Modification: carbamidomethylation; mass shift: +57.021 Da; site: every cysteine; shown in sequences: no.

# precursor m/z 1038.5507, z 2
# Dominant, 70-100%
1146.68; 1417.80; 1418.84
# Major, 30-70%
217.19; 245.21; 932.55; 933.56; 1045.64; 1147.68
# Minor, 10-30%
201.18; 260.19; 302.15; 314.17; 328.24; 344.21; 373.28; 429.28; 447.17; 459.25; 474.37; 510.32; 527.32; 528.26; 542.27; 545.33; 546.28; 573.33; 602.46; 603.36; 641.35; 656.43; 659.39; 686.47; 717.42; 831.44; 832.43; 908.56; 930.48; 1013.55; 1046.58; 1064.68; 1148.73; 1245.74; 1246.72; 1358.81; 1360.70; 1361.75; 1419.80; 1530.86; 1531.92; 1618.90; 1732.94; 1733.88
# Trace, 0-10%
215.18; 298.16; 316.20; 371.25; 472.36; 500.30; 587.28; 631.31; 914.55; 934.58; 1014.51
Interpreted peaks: y2 (260.19); y3 (373.28); y4 (474.37); y5 (545.33); y6 (602.46); y7 (717.42); y9 (932.55); y10 (1045.64); y11 (1146.68); y12 (1245.74); y13 (1360.70); y14 (1417.80); y15 (1530.86); y17 (1732.94); b2 (245.21); b3 (344.21); b4 (459.25); b5 (546.28); b6 (659.39); b9 (930.48); y5-H2O (527.32); y9-H2O (914.55); b5-H2O (528.26); b6-H2O (641.35); b10-H2O (1013.55); a2 (217.19); a3 (316.20); a6 (631.31); b8 or y8 (831.44); y6 isotope (603.36); y9 isotope (933.56); y10 isotope (1046.58); y11 isotope (1147.68); y12 isotope (1246.72); y13 isotope (1361.75); y15 isotope (1531.92); y17 isotope (1733.88)
Ranking: {"MLVDSLGDVTITNDGATILK": "99%"}
Chemical formula: C89H154N22O32S; Precursor error: +2.3 ppm; Intensity explained: 68%; Measured neutral mass: 2075.087 Da; Order not shown by the fragments: M1-L2, T12-N13, L19-K20

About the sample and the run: The biological material was derived from Nitrosopumilus maritimus SCM1. Recorded for this sample: strain: SCM1; material: whole cells; medium: trace metal clean medium with 1 mM ammonia. Digestion was done with trypsin. Which instrument? Orbitrap Fusion. Fragment masses are of low resolution, good to about 0.5 m/z.